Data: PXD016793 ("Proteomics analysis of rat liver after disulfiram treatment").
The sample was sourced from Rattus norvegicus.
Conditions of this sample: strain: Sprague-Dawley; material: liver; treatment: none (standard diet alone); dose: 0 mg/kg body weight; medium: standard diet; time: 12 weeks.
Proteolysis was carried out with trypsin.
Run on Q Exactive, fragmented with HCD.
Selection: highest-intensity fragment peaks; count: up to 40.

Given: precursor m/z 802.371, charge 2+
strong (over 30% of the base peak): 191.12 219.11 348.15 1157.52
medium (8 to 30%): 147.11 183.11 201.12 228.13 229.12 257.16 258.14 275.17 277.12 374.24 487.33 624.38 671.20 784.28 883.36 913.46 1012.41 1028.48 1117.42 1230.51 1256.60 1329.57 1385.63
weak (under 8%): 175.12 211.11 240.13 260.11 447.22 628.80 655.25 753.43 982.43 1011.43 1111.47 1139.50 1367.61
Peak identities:
147.11  y(1) +K
275.17  y(2) +Q
374.24  y(3) +V
487.33  y(4) +I
624.38  y(5) +H
753.43  y(6) +E
913.46  y(7) +C(cam)
1028.48  y(8) +D
1157.52  y(9) +E
1256.60  y(10) +V
628.80  y(10)(2+)
1385.63  y(11) +E
219.11  b(2) +AF
348.15  b(3) +E
447.22  b(4) +V
1117.42  b(9)
1230.51  b(10) +I
1329.57  b(11) +V
257.16  y(2)-H2O
258.14  y(2)-NH3
1139.50  y(9)-H2O
1367.61  y(11)-H2O
191.12  a(2)
201.12  internal-EV-CO
211.11  internal-EV-H2O
228.13  internal-VQ
229.12  internal-EV
277.12  internal-FE
Best hit: AFEVEDC(cam)EHIVQK (almost certain, 99%)
Modified residues: carbamidomethylation on C7 | Monoisotopic mass: 1602.7348 Da | Neutral mass: 1602.727 Da | Stretches of unproven order: A1-F2